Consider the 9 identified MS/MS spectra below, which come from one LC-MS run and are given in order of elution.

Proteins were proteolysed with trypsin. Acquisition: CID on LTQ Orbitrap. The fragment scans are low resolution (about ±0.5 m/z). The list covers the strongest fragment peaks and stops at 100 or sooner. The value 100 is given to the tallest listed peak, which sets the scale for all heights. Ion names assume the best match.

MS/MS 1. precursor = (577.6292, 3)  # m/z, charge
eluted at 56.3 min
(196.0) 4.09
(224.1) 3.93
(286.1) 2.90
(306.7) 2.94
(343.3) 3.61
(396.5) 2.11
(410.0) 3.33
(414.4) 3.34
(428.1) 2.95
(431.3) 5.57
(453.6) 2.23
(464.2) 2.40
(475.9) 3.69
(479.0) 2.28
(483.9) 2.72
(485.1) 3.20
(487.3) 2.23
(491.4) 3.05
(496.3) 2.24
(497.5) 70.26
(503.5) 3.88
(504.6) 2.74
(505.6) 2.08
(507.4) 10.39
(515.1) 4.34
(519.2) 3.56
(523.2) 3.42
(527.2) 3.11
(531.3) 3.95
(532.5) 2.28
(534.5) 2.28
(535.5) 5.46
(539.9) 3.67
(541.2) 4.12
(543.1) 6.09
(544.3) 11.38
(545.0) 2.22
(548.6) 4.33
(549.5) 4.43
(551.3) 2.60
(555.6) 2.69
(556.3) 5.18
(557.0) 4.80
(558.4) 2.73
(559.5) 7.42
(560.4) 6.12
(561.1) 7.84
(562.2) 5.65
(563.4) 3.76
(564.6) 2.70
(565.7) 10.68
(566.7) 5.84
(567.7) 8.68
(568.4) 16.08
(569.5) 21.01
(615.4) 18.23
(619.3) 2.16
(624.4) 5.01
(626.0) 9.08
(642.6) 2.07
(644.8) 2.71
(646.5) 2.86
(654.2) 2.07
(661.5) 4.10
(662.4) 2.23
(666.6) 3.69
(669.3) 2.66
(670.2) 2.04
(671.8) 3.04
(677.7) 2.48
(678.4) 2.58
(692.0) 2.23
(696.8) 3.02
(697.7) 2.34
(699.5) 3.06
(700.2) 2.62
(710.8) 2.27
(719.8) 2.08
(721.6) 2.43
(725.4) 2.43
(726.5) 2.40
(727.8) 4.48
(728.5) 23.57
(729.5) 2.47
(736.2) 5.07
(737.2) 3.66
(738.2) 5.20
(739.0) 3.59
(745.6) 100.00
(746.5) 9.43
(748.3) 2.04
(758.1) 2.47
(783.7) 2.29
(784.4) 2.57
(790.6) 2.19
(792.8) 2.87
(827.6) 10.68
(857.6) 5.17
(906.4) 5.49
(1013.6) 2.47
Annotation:
745.6  y14(2+)
497.5  y14(3+)
728.5  b14(2+)
568.4  y10(2+)
507.4  b10(2+)
626.0  y11(2+)
784.4  b8
1013.6  b10
Peptide: QLPAADTSTQAGKWEK
Match confidence: very strong
PTMs: none
Calculated monoisotopic mass: 1729.8635 Da
Backbone bonds with an ion: 6 of 15
Residues the ladder does not order: Q1-L2, P3-A5, T7-S8, T9-Q10, A11-W14, E15-K16

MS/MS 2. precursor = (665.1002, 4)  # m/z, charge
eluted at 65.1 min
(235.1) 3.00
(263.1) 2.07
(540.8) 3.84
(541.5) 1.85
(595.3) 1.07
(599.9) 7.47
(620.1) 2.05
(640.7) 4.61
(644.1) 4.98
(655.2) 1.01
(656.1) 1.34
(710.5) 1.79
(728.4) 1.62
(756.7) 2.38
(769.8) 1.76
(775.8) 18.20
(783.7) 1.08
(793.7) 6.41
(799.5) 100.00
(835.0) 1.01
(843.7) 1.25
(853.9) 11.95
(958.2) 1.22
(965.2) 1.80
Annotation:
799.5  y23(3+) or b15-18(2+)
775.8  y22(3+)
853.9  y24(3+)
235.1  a2
756.7  y21(3+)
263.1  b2
620.1  y12(2+)
Peptide: VYAGSNHPHEAQQPVALDVAALNKK
Match confidence: strong
PTMs: none
Calculated monoisotopic mass: 2656.3721 Da
Backbone bonds with an ion: 5 of 24
Residues the ladder does not order: S5-Q13, P14-K25

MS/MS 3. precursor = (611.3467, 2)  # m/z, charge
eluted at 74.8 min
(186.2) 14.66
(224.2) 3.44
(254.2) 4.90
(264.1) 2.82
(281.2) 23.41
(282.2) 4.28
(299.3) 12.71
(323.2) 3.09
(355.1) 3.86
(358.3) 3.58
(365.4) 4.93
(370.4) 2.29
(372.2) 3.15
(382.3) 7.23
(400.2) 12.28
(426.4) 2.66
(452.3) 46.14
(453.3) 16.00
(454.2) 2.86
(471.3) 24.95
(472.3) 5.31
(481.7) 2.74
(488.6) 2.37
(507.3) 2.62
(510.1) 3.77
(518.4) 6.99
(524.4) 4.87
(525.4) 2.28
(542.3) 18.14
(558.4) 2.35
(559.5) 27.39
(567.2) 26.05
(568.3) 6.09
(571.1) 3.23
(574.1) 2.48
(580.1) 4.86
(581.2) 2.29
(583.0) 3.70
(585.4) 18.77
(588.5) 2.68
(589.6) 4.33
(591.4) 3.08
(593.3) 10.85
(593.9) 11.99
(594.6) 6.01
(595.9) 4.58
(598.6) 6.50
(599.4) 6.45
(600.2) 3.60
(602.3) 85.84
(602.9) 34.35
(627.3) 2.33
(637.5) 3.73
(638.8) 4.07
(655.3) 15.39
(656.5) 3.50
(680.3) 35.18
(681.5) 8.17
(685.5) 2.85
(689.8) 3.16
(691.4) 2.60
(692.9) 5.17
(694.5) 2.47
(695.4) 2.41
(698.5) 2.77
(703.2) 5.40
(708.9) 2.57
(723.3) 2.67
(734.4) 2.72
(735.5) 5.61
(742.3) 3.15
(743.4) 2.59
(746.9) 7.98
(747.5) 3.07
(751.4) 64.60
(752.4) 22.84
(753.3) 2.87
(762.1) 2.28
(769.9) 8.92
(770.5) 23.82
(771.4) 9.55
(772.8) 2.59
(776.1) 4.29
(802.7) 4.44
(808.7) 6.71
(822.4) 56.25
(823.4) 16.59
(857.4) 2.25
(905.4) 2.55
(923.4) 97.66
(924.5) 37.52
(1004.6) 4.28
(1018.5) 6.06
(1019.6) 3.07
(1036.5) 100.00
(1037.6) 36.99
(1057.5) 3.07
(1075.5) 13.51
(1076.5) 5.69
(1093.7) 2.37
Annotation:
1036.5  y10
923.4  y9
602.3  prec-18(2+)
751.4  y7
822.4  y8
452.3  y4
924.5  y9 isotope
1037.6  y10 isotope
680.3  y6
567.2  y5
471.3  b5
770.5  b8
281.2  b3-18
542.3  b6
823.4  y8 isotope
655.3  b7
186.2  b2
1075.5  b11
299.3  b3
400.2  b4
771.4  b8 isotope
681.5  y6 isotope
382.3  b4-18
568.3  y5 isotope
1018.5  y10-18
1076.5  b11 isotope
472.3  b5 isotope
1004.6  b10
637.5  b7-18
656.5  b7 isotope
372.2  a4
1057.5  b11-18
1019.6  y10-18 isotope
905.4  y9-18
857.4  b9
Peptide: GKLTAALDSFAK
Match confidence: very strong
PTMs: none
Calculated monoisotopic mass: 1220.6765 Da
Backbone bonds with an ion: 10 of 11
Residues the ladder does not order: G1-K2

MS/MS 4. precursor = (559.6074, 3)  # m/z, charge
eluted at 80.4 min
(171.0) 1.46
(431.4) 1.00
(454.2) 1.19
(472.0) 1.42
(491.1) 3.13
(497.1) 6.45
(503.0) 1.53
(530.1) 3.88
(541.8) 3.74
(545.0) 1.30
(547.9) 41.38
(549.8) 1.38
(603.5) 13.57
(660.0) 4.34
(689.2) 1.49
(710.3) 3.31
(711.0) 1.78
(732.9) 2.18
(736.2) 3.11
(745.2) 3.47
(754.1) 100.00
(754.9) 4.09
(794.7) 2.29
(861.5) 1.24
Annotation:
754.1  y14(2+)
603.5  y11(2+)
660.0  y12(2+)
530.1  y4
710.3  y13(2+)
171.0  b2
Peptide: AVSTLAEMAGESAFHR
Match confidence: strong
PTMs: none
Calculated monoisotopic mass: 1675.7988 Da
Backbone bonds with an ion: 5 of 15
Residues the ladder does not order: A1-V2, A6-S12, A13-R16

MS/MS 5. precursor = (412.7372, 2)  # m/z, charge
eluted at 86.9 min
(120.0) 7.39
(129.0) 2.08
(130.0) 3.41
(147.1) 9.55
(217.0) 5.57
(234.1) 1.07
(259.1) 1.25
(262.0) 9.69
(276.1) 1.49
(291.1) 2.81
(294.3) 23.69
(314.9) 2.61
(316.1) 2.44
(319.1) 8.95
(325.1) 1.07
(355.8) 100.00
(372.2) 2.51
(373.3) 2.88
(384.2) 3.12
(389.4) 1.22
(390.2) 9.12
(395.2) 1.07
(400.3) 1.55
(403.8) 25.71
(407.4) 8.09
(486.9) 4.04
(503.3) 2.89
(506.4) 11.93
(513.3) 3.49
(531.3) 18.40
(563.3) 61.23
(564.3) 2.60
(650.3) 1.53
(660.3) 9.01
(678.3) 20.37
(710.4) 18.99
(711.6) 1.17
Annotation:
355.8  y6(2+)
563.3  y5
403.8  prec-18(2+)
294.3  y2
678.3  b7
710.4  y6
531.3  b6
506.4  y4
262.0  b3
147.1  y1
390.2  y3-17 or a5
660.3  b7-18
319.1  b4
407.4  y3
120.0  imm(F)
513.3  b6-18
130.0  y1-17
384.2  y7(2+)
503.3  a6
291.1  a4
564.3  y5 isotope
129.0  y1-18
711.6  y6 isotope
234.1  a3
Peptide: GGFGVLFK
Match confidence: very strong
PTMs: none
Calculated monoisotopic mass: 823.4592 Da
Backbone bonds with an ion: 7 of 7
Residues the ladder does not order: none

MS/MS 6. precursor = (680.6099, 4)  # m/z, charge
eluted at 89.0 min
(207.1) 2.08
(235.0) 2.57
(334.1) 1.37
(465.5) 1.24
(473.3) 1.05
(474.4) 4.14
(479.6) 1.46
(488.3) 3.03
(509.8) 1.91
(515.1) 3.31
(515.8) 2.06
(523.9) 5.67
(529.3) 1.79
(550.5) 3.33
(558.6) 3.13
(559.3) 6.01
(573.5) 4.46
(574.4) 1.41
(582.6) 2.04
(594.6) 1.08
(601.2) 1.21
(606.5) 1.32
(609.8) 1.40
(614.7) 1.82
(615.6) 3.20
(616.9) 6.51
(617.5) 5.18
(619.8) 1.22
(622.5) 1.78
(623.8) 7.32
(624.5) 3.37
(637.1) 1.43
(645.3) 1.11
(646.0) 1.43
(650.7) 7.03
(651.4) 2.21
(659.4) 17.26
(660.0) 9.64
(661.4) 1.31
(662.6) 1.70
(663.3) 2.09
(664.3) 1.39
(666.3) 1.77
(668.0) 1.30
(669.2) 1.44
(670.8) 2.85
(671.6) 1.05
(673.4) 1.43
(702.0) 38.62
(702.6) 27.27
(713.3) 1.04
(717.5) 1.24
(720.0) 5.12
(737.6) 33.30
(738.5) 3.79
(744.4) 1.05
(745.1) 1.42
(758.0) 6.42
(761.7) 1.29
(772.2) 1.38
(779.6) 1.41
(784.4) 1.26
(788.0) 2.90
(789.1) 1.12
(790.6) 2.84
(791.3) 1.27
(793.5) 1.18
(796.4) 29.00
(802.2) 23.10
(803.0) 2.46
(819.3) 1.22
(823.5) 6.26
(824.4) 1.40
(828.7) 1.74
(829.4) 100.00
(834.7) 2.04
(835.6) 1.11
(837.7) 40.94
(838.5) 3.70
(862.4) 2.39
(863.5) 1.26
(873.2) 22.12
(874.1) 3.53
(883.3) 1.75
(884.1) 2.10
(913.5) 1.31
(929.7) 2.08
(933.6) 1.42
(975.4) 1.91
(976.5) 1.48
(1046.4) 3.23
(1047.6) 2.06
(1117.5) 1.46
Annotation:
829.4  y24(3+)
837.7  y16(2+)
702.0  y13(2+)
737.6  y14(2+)
796.4  y23(3+)
802.2  y15(2+)
873.2  y17(2+)
659.4  b13(2+)
623.8  b12(2+)
616.9  y11(2+)
523.9  b10(2+)
573.5  y10(2+)
1046.4  b10
488.3  b9(2+)
788.0  b16(2+)
235.0  b2
862.4  b8
207.1  a2
929.7  y18(2+)
1047.6  b10 isotope
863.5  b8 isotope
Peptide: AYVDNGNKLAAEAGLSDLSLEDVVKK
Match confidence: very strong
PTMs: none
Calculated monoisotopic mass: 2718.4076 Da
Backbone bonds with an ion: 10 of 25
Residues the ladder does not order: A1-Y2, D4-K8, G14-L15, D17-K26

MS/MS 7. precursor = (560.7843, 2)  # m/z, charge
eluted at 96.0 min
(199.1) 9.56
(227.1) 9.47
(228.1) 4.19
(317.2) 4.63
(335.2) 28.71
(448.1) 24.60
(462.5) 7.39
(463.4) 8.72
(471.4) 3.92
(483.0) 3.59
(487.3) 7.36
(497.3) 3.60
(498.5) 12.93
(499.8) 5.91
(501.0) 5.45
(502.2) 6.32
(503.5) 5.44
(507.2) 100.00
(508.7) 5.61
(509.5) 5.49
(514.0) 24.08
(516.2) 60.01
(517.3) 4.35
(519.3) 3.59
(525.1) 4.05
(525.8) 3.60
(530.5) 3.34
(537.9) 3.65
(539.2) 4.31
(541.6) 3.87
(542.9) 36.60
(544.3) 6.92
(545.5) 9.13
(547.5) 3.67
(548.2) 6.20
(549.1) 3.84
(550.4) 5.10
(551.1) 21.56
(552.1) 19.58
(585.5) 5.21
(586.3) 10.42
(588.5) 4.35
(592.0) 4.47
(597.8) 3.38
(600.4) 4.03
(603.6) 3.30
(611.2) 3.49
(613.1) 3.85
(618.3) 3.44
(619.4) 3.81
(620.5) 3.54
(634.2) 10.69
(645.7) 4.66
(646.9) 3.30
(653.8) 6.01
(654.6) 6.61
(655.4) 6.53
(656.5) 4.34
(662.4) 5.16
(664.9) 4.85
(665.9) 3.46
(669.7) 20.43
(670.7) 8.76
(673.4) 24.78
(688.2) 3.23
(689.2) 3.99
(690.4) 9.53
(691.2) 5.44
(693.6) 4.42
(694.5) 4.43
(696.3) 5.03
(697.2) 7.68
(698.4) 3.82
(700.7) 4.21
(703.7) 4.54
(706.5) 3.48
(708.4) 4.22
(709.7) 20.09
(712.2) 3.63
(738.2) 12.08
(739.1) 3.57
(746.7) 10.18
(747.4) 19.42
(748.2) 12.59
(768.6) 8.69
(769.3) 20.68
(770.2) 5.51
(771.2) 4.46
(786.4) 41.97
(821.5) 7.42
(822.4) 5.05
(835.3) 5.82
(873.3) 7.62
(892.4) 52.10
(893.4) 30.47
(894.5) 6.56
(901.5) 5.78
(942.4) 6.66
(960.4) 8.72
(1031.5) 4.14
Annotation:
786.4  b7
335.2  y4
673.4  b6
448.1  y5
769.3  b7-17
748.2  y7
634.2  y6
960.4  b9
873.3  b8
487.3  b5
942.4  b9-18
835.3  y8
770.2  b7-17 isotope
1031.5  b10
Peptide: TALSNWISSAA
Match confidence: very strong
PTMs: none
Calculated monoisotopic mass: 1119.5560 Da
Backbone bonds with an ion: 8 of 10
Residues the ladder does not order: T1-L3

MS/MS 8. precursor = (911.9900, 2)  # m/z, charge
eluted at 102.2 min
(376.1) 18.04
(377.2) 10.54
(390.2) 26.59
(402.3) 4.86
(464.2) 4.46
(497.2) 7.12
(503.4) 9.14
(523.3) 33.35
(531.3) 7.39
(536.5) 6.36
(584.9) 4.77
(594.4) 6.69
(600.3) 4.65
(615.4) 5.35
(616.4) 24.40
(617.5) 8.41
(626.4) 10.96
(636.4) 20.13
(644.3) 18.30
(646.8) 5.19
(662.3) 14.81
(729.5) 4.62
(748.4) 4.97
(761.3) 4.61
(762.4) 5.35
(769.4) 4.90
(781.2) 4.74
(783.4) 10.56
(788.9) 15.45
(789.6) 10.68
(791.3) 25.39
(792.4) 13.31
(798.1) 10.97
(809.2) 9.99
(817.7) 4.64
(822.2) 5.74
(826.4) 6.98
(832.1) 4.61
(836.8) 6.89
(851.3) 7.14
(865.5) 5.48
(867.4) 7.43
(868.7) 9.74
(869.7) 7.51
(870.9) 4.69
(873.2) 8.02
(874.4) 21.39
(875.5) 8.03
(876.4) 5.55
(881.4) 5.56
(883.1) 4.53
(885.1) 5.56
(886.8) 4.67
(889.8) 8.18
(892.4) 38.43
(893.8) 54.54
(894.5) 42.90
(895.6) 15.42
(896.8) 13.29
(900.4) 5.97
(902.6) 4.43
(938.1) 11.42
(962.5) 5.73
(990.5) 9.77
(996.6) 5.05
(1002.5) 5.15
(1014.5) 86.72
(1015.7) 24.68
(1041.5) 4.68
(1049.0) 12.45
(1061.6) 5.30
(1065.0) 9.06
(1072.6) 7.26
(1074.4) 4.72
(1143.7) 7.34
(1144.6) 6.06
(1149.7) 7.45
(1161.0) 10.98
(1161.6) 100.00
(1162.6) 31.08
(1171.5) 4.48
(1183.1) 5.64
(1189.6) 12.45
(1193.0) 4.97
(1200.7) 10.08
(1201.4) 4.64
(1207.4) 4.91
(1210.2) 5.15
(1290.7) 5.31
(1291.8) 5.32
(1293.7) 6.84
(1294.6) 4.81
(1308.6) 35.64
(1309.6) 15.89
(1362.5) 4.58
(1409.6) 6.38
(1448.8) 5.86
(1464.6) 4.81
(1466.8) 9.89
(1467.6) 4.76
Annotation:
1161.6  y11
1014.5  y10
892.4  b9-18
1308.6  y12
1162.6  y11 isotope
791.3  b8-18
1015.7  y10 isotope
616.4  y6
644.3  b7-18
1309.6  y12 isotope
788.9  y16-18(2+)
662.3  b7
792.4  b8-18 isotope
1189.6  b12-18
798.1  y16(2+)
1466.8  y14
503.4  y5
617.5  y6 isotope
497.2  b6-18
1448.8  y14-18
1290.7  y12-18
996.6  y10-18
769.4  y15(2+)
402.3  y4
Peptide: IDGAGTFFTPTVLTGVAR
Match confidence: very strong
PTMs: none
Calculated monoisotopic mass: 1821.9625 Da
Backbone bonds with an ion: 9 of 17
Residues the ladder does not order: I1-D2, G5-T6, T9-V12, G15-R18

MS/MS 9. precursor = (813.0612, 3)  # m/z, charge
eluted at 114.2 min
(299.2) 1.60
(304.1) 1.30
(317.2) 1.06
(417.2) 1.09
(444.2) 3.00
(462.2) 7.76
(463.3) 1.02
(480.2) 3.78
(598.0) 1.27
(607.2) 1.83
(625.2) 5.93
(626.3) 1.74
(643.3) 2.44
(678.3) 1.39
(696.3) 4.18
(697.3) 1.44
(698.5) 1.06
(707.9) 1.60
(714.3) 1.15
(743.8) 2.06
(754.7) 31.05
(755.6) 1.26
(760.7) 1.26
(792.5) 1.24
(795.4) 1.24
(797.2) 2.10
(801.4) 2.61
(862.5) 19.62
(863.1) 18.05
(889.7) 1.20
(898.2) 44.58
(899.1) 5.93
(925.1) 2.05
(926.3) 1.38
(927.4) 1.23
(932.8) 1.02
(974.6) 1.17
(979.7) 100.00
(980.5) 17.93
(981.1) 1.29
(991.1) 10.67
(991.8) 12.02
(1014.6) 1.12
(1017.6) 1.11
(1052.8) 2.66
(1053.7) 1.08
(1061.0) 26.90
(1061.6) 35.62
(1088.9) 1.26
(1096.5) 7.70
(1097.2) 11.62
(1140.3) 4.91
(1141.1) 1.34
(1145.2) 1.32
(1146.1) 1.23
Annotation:
979.7  y18(2+)
898.2  y17(2+)
1061.0  y19(2+)
862.5  y16(2+)
462.2  b5-18
1096.5  y20(2+)
625.2  b6-18
1140.3  y21(2+)
696.3  b7-18
480.2  b5
643.3  b6
626.3  b6-18 isotope
697.3  b7-18 isotope
463.3  b5-18 isotope
Peptide: TGSAYYAPAASAIEMAESYLKDK
Match confidence: strong
PTMs: none
Calculated monoisotopic mass: 2436.1519 Da
Backbone bonds with an ion: 6 of 22
Residues the ladder does not order: T1-G2, P8-K23